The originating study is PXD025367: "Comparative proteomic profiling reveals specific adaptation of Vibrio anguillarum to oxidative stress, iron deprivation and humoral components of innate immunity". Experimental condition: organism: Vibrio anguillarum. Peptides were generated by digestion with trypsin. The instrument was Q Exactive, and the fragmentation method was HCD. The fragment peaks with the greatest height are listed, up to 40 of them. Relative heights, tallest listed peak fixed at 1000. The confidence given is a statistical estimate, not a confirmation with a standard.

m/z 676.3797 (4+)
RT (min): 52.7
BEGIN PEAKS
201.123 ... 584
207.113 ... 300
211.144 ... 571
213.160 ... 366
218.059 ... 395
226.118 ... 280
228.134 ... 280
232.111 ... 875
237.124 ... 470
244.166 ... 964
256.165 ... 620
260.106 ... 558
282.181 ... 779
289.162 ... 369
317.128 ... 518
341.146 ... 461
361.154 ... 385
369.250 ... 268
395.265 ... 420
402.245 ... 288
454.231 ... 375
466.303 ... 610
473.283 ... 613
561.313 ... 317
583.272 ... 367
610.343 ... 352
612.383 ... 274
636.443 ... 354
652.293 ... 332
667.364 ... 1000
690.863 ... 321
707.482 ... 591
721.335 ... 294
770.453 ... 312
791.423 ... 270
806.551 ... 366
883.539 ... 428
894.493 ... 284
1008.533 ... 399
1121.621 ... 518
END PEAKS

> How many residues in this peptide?
25 amino acid residues.

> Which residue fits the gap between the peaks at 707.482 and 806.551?
Measured gap 99.069 versus residue mass 99.068: a match to valine (V).

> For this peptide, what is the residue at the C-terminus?
Arginine (R).

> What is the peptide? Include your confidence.
KLPLALAVC(cam)GVSLC(cam)VLNNLGHALNR
Match probability: 0.99

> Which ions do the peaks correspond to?
289.162  y2
402.245  y3
473.283  y4
610.343  y5
667.364  y6
894.493  y8
1008.533  y9
1121.621  y10
561.313  y10^2+
690.863  y12^2+
636.443  b6
707.482  b7
806.551  b8
395.265  b8-NH3^2+
256.165  int ALA
282.181  int PLA
317.128  int VC(cam)G
361.154  int SLC(cam)
369.250  int LALA
466.303  int PLALA